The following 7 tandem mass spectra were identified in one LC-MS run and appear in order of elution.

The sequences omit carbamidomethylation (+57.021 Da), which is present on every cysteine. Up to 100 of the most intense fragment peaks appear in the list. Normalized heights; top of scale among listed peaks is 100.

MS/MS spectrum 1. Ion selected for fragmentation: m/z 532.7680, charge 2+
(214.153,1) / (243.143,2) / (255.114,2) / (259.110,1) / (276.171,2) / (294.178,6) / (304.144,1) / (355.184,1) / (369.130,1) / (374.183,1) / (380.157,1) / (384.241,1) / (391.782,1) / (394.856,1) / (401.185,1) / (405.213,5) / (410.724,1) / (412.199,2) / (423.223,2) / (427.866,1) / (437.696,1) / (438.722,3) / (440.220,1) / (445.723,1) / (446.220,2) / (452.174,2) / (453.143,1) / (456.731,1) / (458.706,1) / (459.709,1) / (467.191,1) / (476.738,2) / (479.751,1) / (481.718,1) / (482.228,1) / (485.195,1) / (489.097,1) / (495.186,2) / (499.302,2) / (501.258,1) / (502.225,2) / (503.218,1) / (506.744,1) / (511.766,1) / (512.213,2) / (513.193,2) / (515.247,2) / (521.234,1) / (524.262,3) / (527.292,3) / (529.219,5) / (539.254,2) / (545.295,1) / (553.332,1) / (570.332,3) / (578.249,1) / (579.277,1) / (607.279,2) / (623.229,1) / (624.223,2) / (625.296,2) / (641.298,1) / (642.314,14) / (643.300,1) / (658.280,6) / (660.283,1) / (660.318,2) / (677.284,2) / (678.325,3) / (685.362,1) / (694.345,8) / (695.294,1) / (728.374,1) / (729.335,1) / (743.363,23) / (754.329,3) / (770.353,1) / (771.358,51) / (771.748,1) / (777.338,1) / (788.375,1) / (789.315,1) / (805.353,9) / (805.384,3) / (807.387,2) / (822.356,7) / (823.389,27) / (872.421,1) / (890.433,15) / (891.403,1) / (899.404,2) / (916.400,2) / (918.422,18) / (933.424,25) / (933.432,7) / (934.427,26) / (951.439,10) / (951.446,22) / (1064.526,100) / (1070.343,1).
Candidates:
#1 IQERDEFK, probability 99%
Monoisotopic mass: 1063.5298 Da; From protein: LDL receptor related protein associated protein 1 (LRPAP1, A0A3Q1MD85); Residues the ladder does not order: none
Fragment ions:
- p, 1064.526
- b6, 771.358
- y6, 823.389
- y7-NH3, 934.427
- a6, 743.363
- y7, 951.446
- b7, 918.422
- a7, 890.433
- b5, 642.314
- y5, 694.345
- y7-H2O, 933.432
- y2, 294.178
- y3-H2O, 405.213
- p-NH3²⁺, 524.262
- y6-H2O, 805.384
- b6-NH3, 754.329
- b4, 527.292
- b5-NH3, 625.296
- y2-H2O, 276.171
- y3, 423.223
- y6²⁺, 412.199
- b7²⁺, 459.709
- a2, 214.153

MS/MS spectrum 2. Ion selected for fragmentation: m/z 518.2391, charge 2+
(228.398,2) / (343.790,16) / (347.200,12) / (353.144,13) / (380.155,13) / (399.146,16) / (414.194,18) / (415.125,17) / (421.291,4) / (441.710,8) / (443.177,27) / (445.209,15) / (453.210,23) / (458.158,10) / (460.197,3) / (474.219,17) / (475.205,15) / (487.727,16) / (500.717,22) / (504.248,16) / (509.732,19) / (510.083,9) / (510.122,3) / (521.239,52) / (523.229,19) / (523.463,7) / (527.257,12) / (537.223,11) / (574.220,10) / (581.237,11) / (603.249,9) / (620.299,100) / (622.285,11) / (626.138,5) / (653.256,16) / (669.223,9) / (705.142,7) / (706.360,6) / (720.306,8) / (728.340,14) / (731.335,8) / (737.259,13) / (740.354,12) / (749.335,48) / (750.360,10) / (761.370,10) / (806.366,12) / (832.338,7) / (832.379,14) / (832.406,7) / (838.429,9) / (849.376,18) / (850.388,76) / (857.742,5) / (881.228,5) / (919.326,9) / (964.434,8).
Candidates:
#1 ANTEVGDMAK, probability 90%
Monoisotopic mass: 1034.4703 Da; From protein: Adenylate kinase 4, mitochondrial (AK4, Q0VCP1); Residues the ladder does not order: T3-E4, G6-K10
Fragment ions:
- y6, 620.299
- y8, 850.388
- y5, 521.239
- p-NH3²⁺, 509.732
- y9-NH3²⁺, 474.219
- b4-NH3, 399.146
- y8-H2O, 832.379
- y9, 964.434
- y7-H2O, 731.335

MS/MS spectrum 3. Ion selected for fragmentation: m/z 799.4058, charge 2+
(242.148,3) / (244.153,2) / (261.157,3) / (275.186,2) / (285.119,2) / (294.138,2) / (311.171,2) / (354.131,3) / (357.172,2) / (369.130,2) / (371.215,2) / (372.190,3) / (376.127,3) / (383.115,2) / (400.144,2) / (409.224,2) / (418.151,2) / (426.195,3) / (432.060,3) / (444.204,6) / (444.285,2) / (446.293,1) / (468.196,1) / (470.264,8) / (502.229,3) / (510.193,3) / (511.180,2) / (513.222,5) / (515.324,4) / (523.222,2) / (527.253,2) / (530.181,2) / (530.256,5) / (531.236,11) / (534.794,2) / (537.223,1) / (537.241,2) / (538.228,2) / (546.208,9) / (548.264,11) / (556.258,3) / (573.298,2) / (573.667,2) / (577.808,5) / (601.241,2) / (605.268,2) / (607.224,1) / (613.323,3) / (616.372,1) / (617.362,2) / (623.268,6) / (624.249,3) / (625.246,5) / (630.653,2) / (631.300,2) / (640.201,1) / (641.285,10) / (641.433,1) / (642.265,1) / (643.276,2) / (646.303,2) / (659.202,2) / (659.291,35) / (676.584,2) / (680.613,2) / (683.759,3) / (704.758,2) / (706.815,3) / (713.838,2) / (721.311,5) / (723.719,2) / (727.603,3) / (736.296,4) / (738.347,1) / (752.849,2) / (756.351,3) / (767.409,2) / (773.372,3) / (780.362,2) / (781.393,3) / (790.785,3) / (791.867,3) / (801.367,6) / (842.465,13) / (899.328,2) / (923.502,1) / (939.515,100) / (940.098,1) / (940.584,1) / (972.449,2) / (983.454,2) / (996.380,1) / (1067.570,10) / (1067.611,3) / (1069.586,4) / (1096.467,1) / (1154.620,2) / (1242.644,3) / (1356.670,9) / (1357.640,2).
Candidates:
#1 LQDSSQPPETAAVVR, probability 99%
Monoisotopic mass: 1596.8107 Da; From protein: Nucleolar protein 1 (NOP2, F1N3G2); Residues the ladder does not order: L1-Q2, P8-E9, A12-R15
Fragment ions:
- y9, 939.515
- b6, 659.291
- y8, 842.465
- b5, 531.236
- b6-H2O, 641.285
- y10, 1067.570
- y13, 1356.670
- y9²⁺, 470.264
- b4, 444.204
- b5-H2O, 513.222
- y11²⁺, 577.808
- y5, 515.324
- b7, 756.351
- b4-H2O, 426.195
- b2, 242.148
- internal QDSS, 418.151
- y11, 1154.620
- a6, 631.300
- b3, 357.172
- y4, 444.285
- y6, 616.372
- b6-NH3, 642.265
- b7-H2O, 738.347

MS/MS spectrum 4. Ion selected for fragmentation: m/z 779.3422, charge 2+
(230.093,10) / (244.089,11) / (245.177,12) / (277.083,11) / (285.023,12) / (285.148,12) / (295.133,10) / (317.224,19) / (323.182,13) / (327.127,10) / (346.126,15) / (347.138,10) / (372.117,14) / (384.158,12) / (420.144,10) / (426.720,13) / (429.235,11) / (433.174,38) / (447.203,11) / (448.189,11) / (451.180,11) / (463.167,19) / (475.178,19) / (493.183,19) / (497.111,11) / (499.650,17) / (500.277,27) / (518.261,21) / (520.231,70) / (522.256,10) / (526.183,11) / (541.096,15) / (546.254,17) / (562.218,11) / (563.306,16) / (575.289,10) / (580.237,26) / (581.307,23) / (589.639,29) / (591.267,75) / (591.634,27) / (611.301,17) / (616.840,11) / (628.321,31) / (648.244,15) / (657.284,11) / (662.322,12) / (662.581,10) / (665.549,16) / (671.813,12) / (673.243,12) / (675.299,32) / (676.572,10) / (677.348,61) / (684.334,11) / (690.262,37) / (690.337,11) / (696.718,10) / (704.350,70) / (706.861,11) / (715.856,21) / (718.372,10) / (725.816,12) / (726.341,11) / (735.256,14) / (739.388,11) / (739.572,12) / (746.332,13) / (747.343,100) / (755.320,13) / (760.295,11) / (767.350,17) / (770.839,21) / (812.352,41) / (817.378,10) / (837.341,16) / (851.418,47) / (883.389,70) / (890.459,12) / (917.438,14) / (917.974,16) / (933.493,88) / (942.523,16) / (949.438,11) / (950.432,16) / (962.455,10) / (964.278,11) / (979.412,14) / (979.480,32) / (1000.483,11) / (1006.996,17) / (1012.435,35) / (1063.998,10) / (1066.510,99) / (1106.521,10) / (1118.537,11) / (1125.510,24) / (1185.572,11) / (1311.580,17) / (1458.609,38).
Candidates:
#1 VM(ox)EGLEAFDDLM(ox)R, probability 99%
Monoisotopic mass: 1556.6851 Da; From protein: Prostaglandin E synthase 2 (PTGES2, Q66LN0); Residues the ladder does not order: E3-G4, F8-R13
Fragment ions:
- p-CH4SO²⁺, 747.343
- y7, 883.389
- y6, 812.352
- y12, 1458.609
- b4, 433.174
- y8, 1012.435
- b6, 675.299
- y9, 1125.510
- p-NH3²⁺, 770.839
- a5, 518.261
- b5, 546.254
- y11, 1311.580
- b6-CH4SO, 611.301
- b7, 746.332
- y10-CH4SO, 1118.537
- b6-H2O, 657.284

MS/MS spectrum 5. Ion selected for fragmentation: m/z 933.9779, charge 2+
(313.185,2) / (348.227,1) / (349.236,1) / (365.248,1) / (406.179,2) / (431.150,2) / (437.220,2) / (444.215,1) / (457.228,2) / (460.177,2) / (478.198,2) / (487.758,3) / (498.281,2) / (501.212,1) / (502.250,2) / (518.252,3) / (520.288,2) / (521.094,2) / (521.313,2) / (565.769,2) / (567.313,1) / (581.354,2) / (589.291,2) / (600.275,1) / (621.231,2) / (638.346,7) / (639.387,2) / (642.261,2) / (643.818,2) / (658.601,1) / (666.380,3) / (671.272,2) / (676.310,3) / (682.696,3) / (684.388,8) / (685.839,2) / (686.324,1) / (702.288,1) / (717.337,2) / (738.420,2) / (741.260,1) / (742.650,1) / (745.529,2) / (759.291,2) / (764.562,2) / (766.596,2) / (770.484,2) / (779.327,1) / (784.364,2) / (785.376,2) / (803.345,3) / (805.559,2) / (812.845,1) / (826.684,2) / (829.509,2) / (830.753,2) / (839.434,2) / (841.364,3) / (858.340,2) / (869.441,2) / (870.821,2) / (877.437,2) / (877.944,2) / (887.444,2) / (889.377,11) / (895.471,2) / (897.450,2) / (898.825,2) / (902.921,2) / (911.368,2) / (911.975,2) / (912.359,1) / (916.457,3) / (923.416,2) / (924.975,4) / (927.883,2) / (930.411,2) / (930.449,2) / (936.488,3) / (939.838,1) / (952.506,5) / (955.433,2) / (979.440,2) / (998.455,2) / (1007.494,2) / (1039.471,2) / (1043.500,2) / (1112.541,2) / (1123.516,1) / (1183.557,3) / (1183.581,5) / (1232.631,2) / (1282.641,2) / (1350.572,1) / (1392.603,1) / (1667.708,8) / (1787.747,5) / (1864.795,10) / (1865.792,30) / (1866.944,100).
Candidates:
#1 LPTVSSVACGASVGYAVTK, probability 90%
Monoisotopic mass: 1865.9557 Da; From protein: Regulator of chromosome condensation (RCC1, A0A3Q1LX10); Residues the ladder does not order: P2-S5, S12-V13, G14-K19
Fragment ions:
- p, 1866.944
- b7, 684.388
- y6, 638.346
- y12, 1183.581
- y10, 952.506
- p-H2O²⁺, 924.975
- b7-H2O, 666.380
- y18²⁺ isotope, 877.944
- y9, 895.471
- y13, 1282.641
- y11, 1112.541
- y18²⁺, 877.437
- b9-H2O, 897.450
- b5, 498.281
- b11, 1043.500
- b6-H2O, 567.313

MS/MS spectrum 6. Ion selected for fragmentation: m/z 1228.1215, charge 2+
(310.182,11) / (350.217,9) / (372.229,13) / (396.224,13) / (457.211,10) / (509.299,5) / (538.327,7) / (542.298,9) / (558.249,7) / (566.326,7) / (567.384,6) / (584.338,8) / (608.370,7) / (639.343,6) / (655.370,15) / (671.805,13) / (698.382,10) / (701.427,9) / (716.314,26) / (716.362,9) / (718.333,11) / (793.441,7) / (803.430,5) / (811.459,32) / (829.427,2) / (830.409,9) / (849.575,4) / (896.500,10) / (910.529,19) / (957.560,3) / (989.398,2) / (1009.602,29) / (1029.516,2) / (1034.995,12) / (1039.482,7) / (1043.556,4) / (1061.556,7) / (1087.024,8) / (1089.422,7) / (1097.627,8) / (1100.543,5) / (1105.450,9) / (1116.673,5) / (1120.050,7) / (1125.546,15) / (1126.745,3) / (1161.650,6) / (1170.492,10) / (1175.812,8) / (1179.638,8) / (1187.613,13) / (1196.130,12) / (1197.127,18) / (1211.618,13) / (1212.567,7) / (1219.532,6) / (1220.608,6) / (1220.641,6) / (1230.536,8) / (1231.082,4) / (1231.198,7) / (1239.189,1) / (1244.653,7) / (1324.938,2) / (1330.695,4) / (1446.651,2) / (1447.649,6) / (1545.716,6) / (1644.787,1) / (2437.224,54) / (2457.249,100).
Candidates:
#1 IAALQSAGVVVSM(ox)SPAQLGTTM(ox)YK, probability 90%
Monoisotopic mass: 2454.2498 Da; From protein: Succinate--CoA ligase [ADP/GDP-forming] subunit alpha, mitochondrial (SUCLG1, Q58DR8); Residues the ladder does not order: I1-A3, L4-S6, G8-V9, S12-M13, P15-L18, G19-T20, M22-K24
Fragment ions:
- b9, 811.459
- b11, 1009.602
- y6, 716.314
- b10, 910.529
- y10, 1125.546
- b7, 655.370
- y12-NH3²⁺, 671.805
- p-CH4SO²⁺, 1196.130
- y20-H2O²⁺, 1034.995
- y3, 457.211
- b6, 584.338
- b6-H2O, 566.326
- y10-CH4SO, 1061.556
- y11, 1212.567
- y4, 558.249
- b9-H2O, 793.441
- y14, 1545.716
- y21²⁺, 1100.543
- b14, 1330.695
- y13, 1446.651
- y15, 1644.787

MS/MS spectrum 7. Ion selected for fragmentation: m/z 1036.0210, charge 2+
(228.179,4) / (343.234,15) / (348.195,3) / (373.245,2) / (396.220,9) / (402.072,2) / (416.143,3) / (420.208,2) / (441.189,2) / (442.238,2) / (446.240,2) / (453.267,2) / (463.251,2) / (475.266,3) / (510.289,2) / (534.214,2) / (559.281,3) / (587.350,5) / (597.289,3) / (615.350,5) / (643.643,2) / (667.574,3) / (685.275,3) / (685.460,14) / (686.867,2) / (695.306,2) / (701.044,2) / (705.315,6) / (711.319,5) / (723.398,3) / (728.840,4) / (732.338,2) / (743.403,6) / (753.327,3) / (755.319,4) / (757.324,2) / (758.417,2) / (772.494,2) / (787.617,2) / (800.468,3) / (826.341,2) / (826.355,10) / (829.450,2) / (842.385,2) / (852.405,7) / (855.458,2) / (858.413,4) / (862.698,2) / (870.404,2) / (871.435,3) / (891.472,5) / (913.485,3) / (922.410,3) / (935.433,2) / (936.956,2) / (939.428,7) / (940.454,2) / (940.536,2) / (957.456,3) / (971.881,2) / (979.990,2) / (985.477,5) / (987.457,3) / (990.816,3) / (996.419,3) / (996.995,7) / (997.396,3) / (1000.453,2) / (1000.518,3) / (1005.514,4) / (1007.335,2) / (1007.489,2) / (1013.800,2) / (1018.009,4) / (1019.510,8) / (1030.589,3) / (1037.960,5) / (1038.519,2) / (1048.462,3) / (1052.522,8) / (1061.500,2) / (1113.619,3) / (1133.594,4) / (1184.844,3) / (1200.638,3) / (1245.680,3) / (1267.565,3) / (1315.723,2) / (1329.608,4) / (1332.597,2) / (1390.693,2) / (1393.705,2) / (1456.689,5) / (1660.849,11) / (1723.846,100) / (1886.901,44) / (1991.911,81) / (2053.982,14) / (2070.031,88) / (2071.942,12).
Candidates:
#1 ALYPGLQFEIIAM(ox)STTGDK, probability 99%
Monoisotopic mass: 2070.0343 Da; From protein: Porphobilinogen deaminase (HMBS, Q2KIN5); Residues the ladder does not order: P4-L6, F8-E9, M13-T15, T16-K19
Fragment ions:
- y16, 1723.846
- y17, 1886.901
- y8, 826.355
- internal PGLQ, 396.220
- b9, 1019.510
- y10, 1052.522
- y9, 939.428
- b7, 743.403
- a6, 587.350
- b6, 615.350
- y13, 1456.689
- y13²⁺, 728.840
- y7, 755.319
- b3, 348.195
- b11, 1245.680
- y9-NH3, 922.410
- y18²⁺, 1000.518
- y17-NH3²⁺, 935.433
- y4, 420.208
- internal GLQF, 446.240

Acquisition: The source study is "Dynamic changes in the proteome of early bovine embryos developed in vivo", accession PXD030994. Sample: Bos taurus. Embryo pools lysed, reduced, alkylated and Trypsin/LysC digested with PreOmics iST kit; one embryo-equivalent (~300 ng) on Aurora C18 nanoLC column, 120 min gradient, timsTOF Pro DDA-PASEF; spectral counting quantification. The sample: strain: Holstein (donor dams); material: pooled embryos; setting: developed in vivo; time: blastocyst. The proteins underwent trypsin digestion. Mass spectrometer used: timsTOF Pro.